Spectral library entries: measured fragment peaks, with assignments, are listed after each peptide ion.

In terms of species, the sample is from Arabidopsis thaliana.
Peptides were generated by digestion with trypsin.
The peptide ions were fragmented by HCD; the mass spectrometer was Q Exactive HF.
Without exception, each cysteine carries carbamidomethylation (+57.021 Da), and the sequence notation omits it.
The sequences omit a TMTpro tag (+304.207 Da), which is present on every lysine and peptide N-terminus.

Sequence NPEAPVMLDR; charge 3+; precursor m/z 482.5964
101.071 8
102.055 25 imm E
110.072 11
112.087 8 imm R-NH3
120.081 20
136.076 58
158.093 12 y1-NH3
162.022 22
169.134 27
173.129 20
174.168 6
175.119 63 y1
179.049 79
183.113 8
197.129 16
198.076 9
199.108 11
200.139 6
227.103 12
230.171 16
250.086 22
273.120 6 y2-NH3
281.113 9
288.203 67
304.161 11
305.214 24 tag ion
388.288 7
391.262 6 a1
403.230 8 y3
403.281 6
404.283 22
418.255 7
419.257 100 b1
420.240 11
433.273 13
434.254 9
449.303 6
451.320 52
474.317 14
475.320 37
505.295 10
532.273 13
532.341 21
534.271 26 y4
552.369 10
562.353 9
564.404 11
587.401 8
588.404 23
624.331 24
631.411 12
632.413 14
633.340 16 y5
639.309 8
643.303 9
645.354 21 b3
677.378 46
716.390 6 b4
717.447 22
730.391 32 y6
731.484 6
738.378 9
763.351 7
801.430 10 y7
Confidence in the match: almost certain, 99%